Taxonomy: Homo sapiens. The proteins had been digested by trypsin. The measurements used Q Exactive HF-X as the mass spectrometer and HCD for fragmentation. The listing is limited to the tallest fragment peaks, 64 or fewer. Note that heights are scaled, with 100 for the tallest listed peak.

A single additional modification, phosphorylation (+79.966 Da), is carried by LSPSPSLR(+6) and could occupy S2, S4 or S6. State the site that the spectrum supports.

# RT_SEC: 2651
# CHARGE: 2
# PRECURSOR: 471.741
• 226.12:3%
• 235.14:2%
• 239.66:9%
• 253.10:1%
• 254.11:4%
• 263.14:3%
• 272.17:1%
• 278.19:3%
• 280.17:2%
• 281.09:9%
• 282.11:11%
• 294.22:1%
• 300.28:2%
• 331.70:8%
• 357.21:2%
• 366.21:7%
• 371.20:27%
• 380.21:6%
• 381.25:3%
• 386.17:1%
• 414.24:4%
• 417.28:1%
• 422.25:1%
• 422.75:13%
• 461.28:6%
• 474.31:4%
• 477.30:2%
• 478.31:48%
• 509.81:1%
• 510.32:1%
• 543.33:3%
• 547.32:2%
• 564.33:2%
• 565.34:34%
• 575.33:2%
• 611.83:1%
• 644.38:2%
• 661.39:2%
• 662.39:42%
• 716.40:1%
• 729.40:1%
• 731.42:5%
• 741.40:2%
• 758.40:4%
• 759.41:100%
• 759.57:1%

The modification resides on S2; written in full, LS(ph)PSPSLR(+6). The assignment to S2 agrees with b2 at 281.09, y5 at 565.34 and y6 at 662.39, while the assignment to S4 does not. Modification at S2 explains y4 at 478.31, y5 at 565.34 and y6 at 662.39; modification at S6 does not.

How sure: very high, 99%
Peak labels: 239.66 = y4++; 253.10 = a2; 280.17 = b3-H3PO4; 281.09 = b2; 294.22 = y2; 331.70 = y6++; 366.21 = y7-H3PO4++; 381.25 = y3; 422.75 = prec-H3PO4++; 461.28 = y4-NH3; 478.31 = y4; 547.32 = y5-H2O; 565.34 = y5; 644.38 = y6-H2O; 662.39 = y6; 731.42 = y7-H3PO4